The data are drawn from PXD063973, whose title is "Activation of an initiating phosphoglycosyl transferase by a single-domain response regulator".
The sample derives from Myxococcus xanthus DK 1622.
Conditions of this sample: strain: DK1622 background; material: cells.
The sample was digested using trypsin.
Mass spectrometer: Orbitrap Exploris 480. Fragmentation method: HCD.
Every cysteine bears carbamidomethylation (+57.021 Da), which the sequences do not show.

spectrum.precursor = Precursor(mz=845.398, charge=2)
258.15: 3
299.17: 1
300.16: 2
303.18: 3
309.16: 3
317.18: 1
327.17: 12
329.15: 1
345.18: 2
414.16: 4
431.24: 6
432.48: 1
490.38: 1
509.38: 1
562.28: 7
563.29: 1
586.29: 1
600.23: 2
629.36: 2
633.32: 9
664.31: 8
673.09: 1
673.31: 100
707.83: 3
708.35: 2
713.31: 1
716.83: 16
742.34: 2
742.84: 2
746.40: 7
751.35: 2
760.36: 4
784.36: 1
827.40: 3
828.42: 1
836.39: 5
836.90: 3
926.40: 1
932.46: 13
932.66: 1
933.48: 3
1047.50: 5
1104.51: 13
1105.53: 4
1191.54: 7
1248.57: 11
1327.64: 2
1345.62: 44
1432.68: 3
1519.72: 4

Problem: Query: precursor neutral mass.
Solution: A neutral mass of 1688.781 Da follows from (m/z − 1.00728) × 2.

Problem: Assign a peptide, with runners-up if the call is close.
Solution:
- VASSPGSGDGELAMQQR, firm

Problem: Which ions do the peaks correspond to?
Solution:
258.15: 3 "b3"
299.17: 1 "n/a"
300.16: 2 "internal GEL"
303.18: 3 "y2"
309.16: 3 "n/a"
317.18: 1 "a4"
327.17: 12 "b4-H2O"
329.15: 1 "internal SSPG"
345.18: 2 "b4"
414.16: 4 "internal PGSGD"
431.24: 6 "y3"
432.48: 1 "n/a"
490.38: 1 "n/a"
509.38: 1 "n/a"
562.28: 7 "y4"
563.29: 1 "n/a"
586.29: 1 "b7"
600.23: 2 "n/a"
629.36: 2 "n/a"
633.32: 9 "y5"
664.31: 8 "y13-H2O^2"
673.09: 1 "n/a"
673.31: 100 "y13^2"
707.83: 3 "y14-H2O^2"
708.35: 2 "n/a"
713.31: 1 "n/a"
716.83: 16 "y14^2"
742.34: 2 "n/a"
742.84: 2 "n/a"
746.40: 7 "y6"
751.35: 2 "y15-H2O^2"
760.36: 4 "n/a"
784.36: 1 "n/a"
827.40: 3 "n/a"
828.42: 1 "n/a"
836.39: 5 "prec-H2O^2"
836.90: 3 "n/a"
926.40: 1 "n/a"
932.46: 13 "y8"
932.66: 1 "n/a"
933.48: 3 "n/a"
1047.50: 5 "y9"
1104.51: 13 "y10"
1105.53: 4 "n/a"
1191.54: 7 "y11"
1248.57: 11 "y12"
1327.64: 2 "n/a"
1345.62: 44 "y13"
1432.68: 3 "y14"
1519.72: 4 "n/a"